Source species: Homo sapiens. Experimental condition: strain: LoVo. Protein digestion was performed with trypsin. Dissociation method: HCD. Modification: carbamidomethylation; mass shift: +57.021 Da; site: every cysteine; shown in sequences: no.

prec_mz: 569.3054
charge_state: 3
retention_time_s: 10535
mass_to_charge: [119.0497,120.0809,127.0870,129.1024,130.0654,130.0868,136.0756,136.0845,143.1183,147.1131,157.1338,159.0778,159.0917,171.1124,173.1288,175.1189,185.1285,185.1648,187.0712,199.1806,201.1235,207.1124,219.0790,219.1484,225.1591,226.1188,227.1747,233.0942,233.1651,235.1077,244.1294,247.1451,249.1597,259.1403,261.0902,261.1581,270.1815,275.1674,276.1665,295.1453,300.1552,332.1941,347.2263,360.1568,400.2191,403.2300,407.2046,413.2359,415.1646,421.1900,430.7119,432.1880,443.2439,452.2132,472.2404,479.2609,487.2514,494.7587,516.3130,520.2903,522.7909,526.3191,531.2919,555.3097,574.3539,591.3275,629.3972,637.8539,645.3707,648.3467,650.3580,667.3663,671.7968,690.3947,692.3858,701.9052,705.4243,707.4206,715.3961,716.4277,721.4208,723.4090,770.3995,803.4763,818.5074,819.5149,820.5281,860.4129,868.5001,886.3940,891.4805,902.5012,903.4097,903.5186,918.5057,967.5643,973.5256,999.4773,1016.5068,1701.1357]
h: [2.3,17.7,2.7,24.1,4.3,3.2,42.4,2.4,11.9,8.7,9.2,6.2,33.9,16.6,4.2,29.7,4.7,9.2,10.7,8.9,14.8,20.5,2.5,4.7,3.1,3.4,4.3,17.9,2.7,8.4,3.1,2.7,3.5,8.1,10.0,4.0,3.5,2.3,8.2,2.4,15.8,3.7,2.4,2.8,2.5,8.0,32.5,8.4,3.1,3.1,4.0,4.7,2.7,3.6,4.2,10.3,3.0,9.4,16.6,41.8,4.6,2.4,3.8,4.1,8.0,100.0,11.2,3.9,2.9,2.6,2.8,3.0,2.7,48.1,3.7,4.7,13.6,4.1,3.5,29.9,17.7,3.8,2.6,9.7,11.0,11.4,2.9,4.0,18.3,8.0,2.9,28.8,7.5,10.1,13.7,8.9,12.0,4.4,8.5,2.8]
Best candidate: (carb)-MEKLDKDIVALMTR
Estimated probability: 98%
Also possible: none close
Mods: carbamylation on the N-terminus
Elemental formula: C72H128N20O23S2
Precursor error: +2.4 ppm
Cleavages seen: 10 of 13
Organism: Homo sapiens
Neutral mass: 1704.894 Da
Marked peaks: 175.1189 y1 | 259.1403 y2-NH3 | 276.1665 y2 | 407.2046 y3 | 415.1646 b3-NH3 | 432.1880 b3 | 452.2132 b7 2+ | 472.2404 LDKD internal | 520.2903 y4 | 591.3275 y5 | 637.8539 y11 2+ | 650.3580 b11 2+ | 690.3947 y6 | 701.9052 y12 2+ | 803.4763 y7 | 886.3940 b7-NH3 | 903.4097 b7 | 918.5057 y8 | 999.4773 b8-NH3 | 1016.5068 b8